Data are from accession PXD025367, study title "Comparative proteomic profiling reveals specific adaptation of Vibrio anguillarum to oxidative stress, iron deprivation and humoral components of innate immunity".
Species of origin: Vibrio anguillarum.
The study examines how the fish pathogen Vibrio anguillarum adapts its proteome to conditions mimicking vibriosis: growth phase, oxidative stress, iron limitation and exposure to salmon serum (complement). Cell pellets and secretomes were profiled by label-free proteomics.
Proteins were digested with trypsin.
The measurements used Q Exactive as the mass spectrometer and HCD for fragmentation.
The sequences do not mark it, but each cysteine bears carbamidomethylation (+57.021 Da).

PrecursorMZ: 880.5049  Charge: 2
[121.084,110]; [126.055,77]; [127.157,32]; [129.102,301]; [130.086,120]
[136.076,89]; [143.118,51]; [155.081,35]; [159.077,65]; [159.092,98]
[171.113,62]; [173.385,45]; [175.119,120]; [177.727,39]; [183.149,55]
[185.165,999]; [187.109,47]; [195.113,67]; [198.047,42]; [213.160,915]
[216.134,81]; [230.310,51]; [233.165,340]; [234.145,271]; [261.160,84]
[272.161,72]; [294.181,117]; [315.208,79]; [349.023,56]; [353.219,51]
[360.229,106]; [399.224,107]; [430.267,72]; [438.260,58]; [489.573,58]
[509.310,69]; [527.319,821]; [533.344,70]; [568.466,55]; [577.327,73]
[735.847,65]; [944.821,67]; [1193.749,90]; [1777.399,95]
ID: VIFLSADAFGVLPPVSK
ID confidence: 0.90
Molecular formula: C85H134N18O22
Theoretical neutral mass: 1758.9920 Da
Precursor error: +1.8 ppm
Backbone bonds with an ion: 5 of 16
Protein match: Phosphoenolpyruvate carboxykinase (ATP) (pckA, A0A191W0T9)
Protein positions: 358-374
Taxon: Vibrio anguillarum
Peak annotations: 129.102 -> y1-H2O; 130.086 -> y1-NH3; 159.077 -> int SA; 185.165 -> a2; 187.109 -> int VS; 195.113 -> int PP; 213.160 -> b2; 216.134 -> y2-H2O; 233.165 -> int IF-CO; 234.145 -> y2; 261.160 -> int IF; 272.161 -> int LSA; 294.181 -> int PPV; 360.229 -> b3; 430.267 -> y4; 509.310 -> y5-H2O; 527.319 -> y5